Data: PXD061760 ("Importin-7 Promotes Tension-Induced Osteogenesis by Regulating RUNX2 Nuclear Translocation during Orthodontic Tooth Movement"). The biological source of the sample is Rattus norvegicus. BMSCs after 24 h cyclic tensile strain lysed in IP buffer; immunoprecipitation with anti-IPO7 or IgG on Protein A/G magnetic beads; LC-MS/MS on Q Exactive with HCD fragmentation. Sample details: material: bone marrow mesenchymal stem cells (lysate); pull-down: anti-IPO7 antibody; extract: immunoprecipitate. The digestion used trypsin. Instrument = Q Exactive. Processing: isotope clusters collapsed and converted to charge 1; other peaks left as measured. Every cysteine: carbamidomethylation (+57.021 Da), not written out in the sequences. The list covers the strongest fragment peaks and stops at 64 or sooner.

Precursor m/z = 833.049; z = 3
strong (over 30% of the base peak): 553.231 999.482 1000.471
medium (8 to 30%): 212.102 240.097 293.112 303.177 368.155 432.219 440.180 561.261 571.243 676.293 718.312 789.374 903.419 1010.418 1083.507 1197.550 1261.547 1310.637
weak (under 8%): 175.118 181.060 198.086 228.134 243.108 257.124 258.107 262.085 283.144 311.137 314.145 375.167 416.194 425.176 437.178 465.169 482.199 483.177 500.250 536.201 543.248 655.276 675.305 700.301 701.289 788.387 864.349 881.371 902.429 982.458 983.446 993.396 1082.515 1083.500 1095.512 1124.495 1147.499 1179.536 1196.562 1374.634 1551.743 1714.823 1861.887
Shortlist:
1. EQQNAFYEILNM[Oxidation]PNLN[Deamidated]EEQR, 75%
2. EQQNAFYEILNM[Oxidation]PN[Deamidated]LNEEQR, 10%
Same sequence; the site is what is uncertain.
From protein: Immunoglobulin G-binding protein A (spa, P38507)
Organism: Staphylococcus aureus
Neutral mass: 2496.125 Da
Identified fragments under the best match: 175.118 y1 +R | 303.177 y2 +Q | 432.219 y3 +E | 561.261 y4 +E | 676.293 y5 +N[Deamidated] | 789.374 y6 +L | 903.419 y7 +N | 1000.471 y8 +P | 1147.499 y9 +M[Oxidation] | 1261.547 y10 +N | 1374.634 y11 +L | 999.482 y16++ | 258.107 b2 +EQ | 571.243 b5 +QNA | 718.312 b6 +F | 881.371 b7 +Y | 1010.418 b8 +E | 543.248 y4-H2O | 982.458 y8-H2O | 983.446 y8-NH3 | 1083.507 y9-CH4SO | 1197.550 y10-CH4SO | 1310.637 y11-CH4SO | 240.097 b2-H2O | 368.155 b3-H2O | 482.199 b4-H2O | 483.177 b4-NH3 | 553.231 b5-H2O | 700.301 b6-H2O | 701.289 b6-NH3 | 864.349 b7-NH3 | 993.396 b8-NH3 | 212.102 int. PN | 228.134 int. LN | 243.108 int. QN | 257.124 int. QQ | 262.085 int. NM[Oxidation] | 283.144 int. FY-CO | 293.112 int. YE | 311.137 int. FY | 314.145 int. QNA | 375.167 int. LNM[Oxidation] | 440.180 int. FYE